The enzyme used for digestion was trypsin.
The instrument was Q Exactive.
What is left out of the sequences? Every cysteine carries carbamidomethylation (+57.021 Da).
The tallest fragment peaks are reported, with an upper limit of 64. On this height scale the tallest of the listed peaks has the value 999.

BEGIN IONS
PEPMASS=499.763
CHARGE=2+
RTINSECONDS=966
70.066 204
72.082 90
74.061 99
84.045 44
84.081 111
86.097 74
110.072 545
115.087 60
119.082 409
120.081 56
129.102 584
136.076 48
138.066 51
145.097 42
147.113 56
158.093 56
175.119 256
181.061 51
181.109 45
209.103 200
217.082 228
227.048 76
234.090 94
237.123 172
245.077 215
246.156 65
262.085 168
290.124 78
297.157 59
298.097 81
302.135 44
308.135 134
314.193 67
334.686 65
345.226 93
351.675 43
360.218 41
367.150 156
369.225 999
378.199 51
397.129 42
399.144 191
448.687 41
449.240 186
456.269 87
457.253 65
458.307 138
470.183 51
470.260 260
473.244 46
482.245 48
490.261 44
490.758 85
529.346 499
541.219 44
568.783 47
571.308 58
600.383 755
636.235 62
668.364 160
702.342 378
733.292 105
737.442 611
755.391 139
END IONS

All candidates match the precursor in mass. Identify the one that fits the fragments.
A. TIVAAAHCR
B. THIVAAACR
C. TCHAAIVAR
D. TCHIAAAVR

Chosen: C (TCHAAIVAR).

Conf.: 0.99
Fragment assignments:
72.08: V immonium
74.06: a1
86.10: L/I immonium
110.07: H immonium
158.09: y1-NH3
175.12: y1
181.11: internal-HA-CO
209.10: internal-HA
234.09: a2
246.16: y2
262.09: b2
298.10: internal-CH
345.23: y3
369.23: y7 2+
399.14: b3
449.24: y8 2+
458.31: y4
470.18: b4
490.76: precursor-H2O 2+
529.35: y5
541.22: b5
600.38: y6
737.44: y7